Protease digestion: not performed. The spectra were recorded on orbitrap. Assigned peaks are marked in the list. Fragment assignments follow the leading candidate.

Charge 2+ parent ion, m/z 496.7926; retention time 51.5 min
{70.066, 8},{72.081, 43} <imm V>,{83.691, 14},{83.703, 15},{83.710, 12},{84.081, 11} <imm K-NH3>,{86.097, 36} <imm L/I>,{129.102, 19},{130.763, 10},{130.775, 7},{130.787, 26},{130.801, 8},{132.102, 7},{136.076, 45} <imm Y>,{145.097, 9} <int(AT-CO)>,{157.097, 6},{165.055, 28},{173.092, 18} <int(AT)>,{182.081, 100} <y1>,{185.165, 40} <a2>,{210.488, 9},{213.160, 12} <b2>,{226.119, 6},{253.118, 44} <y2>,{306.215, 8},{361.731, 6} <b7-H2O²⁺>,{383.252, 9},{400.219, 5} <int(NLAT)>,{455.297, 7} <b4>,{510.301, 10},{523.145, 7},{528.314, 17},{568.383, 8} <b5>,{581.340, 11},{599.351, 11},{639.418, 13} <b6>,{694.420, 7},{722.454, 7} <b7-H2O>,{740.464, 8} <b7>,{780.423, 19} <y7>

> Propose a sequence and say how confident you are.
VLKNLATAY (confidence 0.99)

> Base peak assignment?
m/z 182.081: y1, the last residue (Y), charge 1+.